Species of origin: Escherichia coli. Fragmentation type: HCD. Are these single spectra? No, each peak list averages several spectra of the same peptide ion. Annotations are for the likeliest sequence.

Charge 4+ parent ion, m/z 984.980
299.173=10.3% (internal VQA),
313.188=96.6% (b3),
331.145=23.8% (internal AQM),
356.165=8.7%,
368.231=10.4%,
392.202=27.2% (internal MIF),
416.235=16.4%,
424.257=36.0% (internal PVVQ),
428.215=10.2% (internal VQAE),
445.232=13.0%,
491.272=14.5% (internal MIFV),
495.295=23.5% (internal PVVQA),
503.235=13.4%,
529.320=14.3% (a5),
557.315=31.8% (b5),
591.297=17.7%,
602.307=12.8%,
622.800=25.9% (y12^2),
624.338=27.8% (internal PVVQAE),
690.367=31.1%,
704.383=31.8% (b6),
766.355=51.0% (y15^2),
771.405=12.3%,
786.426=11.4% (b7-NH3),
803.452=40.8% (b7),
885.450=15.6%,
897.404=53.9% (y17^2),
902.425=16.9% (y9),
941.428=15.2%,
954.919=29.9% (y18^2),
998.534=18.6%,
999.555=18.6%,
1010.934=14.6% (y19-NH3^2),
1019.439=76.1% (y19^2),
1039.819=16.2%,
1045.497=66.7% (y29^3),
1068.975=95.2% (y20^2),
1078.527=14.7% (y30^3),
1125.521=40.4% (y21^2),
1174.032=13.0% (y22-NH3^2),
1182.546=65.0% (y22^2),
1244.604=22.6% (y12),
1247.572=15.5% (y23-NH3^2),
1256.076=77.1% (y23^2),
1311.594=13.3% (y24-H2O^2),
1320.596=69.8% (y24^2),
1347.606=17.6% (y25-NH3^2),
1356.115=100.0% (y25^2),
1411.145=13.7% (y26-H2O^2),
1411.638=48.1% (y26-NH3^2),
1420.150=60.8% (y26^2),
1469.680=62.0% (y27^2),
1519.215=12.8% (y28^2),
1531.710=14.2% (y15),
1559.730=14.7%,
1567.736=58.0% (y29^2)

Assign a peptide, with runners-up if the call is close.
IAQMIFVPVVQAEFNLVEDFDATDRGEGGFGHSGRQ (prob. 99%)

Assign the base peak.
m/z 1356.115, ion y25^2, the last 25 residues (AEFNLVEDFDATDRGEGGFGHSGRQ), charge 2+.

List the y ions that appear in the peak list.
y9, y12, y15, y17, y18, y19, y20, y21, y22, y23, y24, y25, y26, y27, y28, y29 and y30.